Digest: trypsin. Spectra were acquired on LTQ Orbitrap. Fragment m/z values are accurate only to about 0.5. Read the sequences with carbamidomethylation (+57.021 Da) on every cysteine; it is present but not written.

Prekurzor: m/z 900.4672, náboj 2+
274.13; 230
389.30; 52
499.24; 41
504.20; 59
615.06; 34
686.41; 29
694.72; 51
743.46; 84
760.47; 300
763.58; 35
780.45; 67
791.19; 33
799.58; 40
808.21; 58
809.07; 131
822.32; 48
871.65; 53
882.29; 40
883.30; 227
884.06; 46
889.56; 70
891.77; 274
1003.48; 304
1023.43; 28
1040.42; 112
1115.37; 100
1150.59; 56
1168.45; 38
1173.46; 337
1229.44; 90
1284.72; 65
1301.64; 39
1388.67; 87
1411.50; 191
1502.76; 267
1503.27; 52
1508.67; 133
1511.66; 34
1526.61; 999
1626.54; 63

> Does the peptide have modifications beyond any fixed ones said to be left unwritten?
No, nothing to report.

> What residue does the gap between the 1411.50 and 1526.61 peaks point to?
The observed gap, 115.11, agrees with the residue mass of aspartate (D), 115.03.

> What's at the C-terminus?
R = arginine.

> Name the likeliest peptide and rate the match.
ALINSQGINEGAKDDVR, probability 99%

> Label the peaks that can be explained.
1526.61 (b(15)); 1173.46 (y(11)); 1003.48 (y(9)); 760.47 (y(7)); 891.77 (p-H2O^2); 1502.76 (y(14)); 274.13 (y(2)); 1411.50 (b(14)); 1508.67 (b(15)-H2O); 1040.42 (b(10)); 1388.67 (y(13)); 889.56 (y(8)); 780.45 (b(8)-NH3); 1284.72 (y(12)-NH3); 504.20 (y(4)); 1150.59 (b(12)-H2O); 389.30 (y(3)); 694.72 (y(13)^2); 499.24 (b(5)); 799.58 (y(15)-H2O^2); 1301.64 (y(12)); 1168.45 (b(12)); 1023.43 (b(10)-NH3)

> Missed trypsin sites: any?
Cleavage was missed after K13, for a total of 1.